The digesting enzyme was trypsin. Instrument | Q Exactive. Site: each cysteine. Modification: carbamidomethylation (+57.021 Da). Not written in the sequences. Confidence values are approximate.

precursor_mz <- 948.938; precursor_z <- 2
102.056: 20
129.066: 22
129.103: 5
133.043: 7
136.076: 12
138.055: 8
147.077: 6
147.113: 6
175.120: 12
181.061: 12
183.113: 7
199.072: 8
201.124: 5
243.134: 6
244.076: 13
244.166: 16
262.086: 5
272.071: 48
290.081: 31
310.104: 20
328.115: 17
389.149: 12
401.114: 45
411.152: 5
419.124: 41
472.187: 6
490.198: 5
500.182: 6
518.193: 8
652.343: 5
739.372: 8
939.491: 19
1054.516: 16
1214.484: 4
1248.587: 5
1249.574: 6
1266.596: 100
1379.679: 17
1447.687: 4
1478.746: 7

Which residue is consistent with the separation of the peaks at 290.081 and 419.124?
Gap of 129.043 observed, consistent with residue mass 129.043 for glutamate (E).

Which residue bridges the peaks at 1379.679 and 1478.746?
The residue matching the gap of 99.067 is valine (V), residue mass 99.068.

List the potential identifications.
ECEVLPDDTVSSLYNR (high)

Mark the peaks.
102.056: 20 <a1>
129.066: 22 <unassigned>
129.103: 5 <unassigned>
133.043: 7 <C(cam) immonium>
136.076: 12 <Y immonium>
138.055: 8 <unassigned>
147.077: 6 <unassigned>
147.113: 6 <unassigned>
175.120: 12 <y1>
181.061: 12 <unassigned>
183.113: 7 <TV-18 internal>
199.072: 8 <unassigned>
201.124: 5 <TV internal>
243.134: 6 <unassigned>
244.076: 13 <unassigned>
244.166: 16 <unassigned>
262.086: 5 <a2>
272.071: 48 <b2-18>
290.081: 31 <b2>
310.104: 20 <unassigned>
328.115: 17 <PDD internal>
389.149: 12 <CEV internal>
401.114: 45 <b3-18>
411.152: 5 <unassigned>
419.124: 41 <b3>
472.187: 6 <unassigned>
490.198: 5 <a4>
500.182: 6 <b4-18>
518.193: 8 <b4>
652.343: 5 <y5>
739.372: 8 <y6>
939.491: 19 <y8>
1054.516: 16 <y9>
1214.484: 4 <unassigned>
1248.587: 5 <y11-18>
1249.574: 6 <y11-17>
1266.596: 100 <y11>
1379.679: 17 <y12>
1447.687: 4 <unassigned>
1478.746: 7 <y13>

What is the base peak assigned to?
The peak at m/z 1266.596 comes from y11, that is, the last 11 residues (PDDTVSSLYNR), charge 1+.

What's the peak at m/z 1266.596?
It is y11 at m/z 1266.596: the last 11 residues (PDDTVSSLYNR), charge 1+.

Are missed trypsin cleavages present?
It has none.

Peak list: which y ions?
y1, y5, y6, y8, y9, y11, y12 and y13.